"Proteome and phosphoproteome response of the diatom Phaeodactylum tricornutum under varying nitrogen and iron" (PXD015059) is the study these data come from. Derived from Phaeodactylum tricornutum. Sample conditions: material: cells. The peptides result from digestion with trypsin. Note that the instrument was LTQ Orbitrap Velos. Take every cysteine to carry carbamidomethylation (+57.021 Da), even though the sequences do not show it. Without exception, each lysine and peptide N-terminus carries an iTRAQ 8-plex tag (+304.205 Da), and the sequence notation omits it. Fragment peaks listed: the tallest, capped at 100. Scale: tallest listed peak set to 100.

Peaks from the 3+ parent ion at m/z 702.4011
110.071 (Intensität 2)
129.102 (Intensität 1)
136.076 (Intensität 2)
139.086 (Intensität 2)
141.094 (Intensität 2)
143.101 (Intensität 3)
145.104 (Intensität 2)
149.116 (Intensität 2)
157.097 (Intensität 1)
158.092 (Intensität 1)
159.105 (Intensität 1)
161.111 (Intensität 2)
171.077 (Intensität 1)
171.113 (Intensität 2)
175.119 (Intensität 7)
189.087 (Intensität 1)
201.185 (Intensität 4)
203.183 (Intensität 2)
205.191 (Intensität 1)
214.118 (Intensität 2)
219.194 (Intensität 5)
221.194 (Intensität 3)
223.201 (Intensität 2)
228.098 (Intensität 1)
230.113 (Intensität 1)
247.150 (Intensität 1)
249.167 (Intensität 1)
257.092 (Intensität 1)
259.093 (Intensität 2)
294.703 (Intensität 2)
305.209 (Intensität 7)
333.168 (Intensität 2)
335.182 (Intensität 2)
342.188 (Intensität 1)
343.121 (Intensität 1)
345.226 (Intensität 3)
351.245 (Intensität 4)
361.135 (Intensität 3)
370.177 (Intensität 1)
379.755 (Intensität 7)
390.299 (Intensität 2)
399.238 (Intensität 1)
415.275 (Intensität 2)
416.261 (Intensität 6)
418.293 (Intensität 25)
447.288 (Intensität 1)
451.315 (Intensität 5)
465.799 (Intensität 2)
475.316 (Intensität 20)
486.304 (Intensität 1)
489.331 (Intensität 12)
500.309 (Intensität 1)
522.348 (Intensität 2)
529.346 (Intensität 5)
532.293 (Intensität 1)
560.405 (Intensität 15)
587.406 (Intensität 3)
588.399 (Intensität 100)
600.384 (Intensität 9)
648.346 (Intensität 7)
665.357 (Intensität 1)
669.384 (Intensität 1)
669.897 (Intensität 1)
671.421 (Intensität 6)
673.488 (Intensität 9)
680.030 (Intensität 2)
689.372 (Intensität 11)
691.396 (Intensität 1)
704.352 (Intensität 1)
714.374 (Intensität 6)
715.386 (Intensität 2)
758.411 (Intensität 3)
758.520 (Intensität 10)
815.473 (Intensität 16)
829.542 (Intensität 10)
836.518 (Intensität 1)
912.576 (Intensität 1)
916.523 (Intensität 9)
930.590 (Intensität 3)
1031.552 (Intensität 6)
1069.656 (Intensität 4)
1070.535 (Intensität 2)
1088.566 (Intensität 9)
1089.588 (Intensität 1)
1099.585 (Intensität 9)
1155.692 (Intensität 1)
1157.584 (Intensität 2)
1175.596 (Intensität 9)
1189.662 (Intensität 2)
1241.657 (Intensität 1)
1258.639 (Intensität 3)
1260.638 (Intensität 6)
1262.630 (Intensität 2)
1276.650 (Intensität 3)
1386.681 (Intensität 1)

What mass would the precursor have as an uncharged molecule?
Take the m/z, subtract 1.00728, multiply what remains by 3, and you get 2104.181 Da.

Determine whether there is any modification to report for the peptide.
No modification to report.

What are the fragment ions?
y1 = 175.119, y3 = 345.226, y4 = 416.261, y5 = 529.346, y6 = 600.384, y7 = 671.421, y9 = 815.473, y10 = 916.523, y11 = 1031.552, y12 = 1088.566, y13 = 1175.596, y14 = 1276.650, b1 = 418.293, b2 = 489.331, b3 = 588.399, b5 = 758.520, b6 = 829.542, b7 = 930.590, b10 = 1189.662, y1-17 = 158.092, y4-17 = 399.238, y13-18 = 1157.584, y14-18 = 1258.639, y16-18 = 1386.681, b7-18 = 912.576, a1 = 390.299, a3 = 560.405, int TS-18 = 171.077, int AV = 171.113, int TS = 189.087, int GAT = 230.113, int TSGD = 361.135

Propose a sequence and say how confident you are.
LAVLGATSGDTGSAAIAGLR
How sure: very high, 99%

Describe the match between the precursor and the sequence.
Calc. m/z 702.4004, error +0.9 ppm.

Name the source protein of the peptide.
Tryptophan synthase beta chain-like PALP domain-containing protein (PTTT1_LOCUS20347, A0A8J9X3H5), residues 35 to 54.

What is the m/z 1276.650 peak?
At m/z 1276.650: y14, corresponding to the last 14 residues (TSGDTGSAAIAGLR), charge 1+.

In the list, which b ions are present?
b1, b2, b3, b5, b6, b7 and b10.